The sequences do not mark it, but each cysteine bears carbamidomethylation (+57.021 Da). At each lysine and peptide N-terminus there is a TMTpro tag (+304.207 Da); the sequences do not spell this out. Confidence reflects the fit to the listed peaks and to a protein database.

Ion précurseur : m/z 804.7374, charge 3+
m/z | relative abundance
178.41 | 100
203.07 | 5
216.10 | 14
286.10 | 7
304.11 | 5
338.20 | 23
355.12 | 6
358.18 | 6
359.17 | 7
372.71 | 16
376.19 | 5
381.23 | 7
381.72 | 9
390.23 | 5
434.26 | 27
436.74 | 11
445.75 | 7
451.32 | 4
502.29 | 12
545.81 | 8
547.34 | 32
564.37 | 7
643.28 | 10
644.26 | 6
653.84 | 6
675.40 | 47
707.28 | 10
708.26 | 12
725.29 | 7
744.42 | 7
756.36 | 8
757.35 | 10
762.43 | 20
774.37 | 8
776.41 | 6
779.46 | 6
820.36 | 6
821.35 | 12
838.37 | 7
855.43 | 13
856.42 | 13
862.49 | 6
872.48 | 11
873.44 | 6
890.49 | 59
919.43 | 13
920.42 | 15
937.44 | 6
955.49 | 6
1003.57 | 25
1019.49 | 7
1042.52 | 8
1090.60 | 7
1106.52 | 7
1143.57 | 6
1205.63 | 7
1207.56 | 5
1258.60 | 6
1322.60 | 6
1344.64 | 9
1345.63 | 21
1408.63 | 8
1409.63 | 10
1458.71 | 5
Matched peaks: -
Assignment: unassigned
Observed mass: 2411.190 Da

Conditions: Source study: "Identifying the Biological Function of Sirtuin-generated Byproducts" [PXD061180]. The sample comes from Homo sapiens. Conditions of this sample: strain: HCT116; material: cell lysate; extract: soluble fraction after 48-58 °C heat gradient; multiplexed treatments: water control, O-acetyl-ADP-ribose, ADP-ribose, nicotinamide, NAD, AMP (1 mM each). Digest: trypsin. Acquisition details: instrument Orbitrap Fusion Lumos, fragmentation HCD.